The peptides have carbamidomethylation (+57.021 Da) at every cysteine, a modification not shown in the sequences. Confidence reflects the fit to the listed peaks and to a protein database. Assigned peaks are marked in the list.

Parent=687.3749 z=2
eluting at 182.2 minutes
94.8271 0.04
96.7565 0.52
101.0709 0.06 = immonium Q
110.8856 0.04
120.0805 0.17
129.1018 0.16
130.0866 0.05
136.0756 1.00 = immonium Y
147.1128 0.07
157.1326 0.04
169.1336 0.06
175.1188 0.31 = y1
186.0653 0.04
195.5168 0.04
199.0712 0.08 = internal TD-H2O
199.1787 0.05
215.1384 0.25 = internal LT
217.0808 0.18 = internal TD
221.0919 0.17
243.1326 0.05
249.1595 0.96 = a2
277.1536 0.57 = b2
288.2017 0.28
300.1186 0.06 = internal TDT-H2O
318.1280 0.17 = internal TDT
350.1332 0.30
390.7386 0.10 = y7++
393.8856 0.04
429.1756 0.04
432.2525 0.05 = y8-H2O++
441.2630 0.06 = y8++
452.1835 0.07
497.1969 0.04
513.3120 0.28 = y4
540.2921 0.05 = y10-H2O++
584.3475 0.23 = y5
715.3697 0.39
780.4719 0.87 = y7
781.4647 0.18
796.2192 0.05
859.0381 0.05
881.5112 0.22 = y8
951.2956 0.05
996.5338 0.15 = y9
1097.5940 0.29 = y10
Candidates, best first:
- YLTDTPVAPLQR | 99%
Mods: none | Mass error: +0.1 ppm | Bonds covered: 7 of 11 | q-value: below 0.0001 | Source protein: Presequence protease, mitochondrial (TRIADDRAFT_21141, B3RNZ1) | Neutral mass: 1372.735 Da | Stretches of unproven order: Y1-L2, P6-V7, P9-Q11

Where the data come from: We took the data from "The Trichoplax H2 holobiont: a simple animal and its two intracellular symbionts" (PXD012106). Taxon: Trichoplax sp. H2. Sample conditions: material: whole animals. Proteolytic enzyme: trypsin. The measurements used Q Exactive as the mass spectrometer and HCD for fragmentation.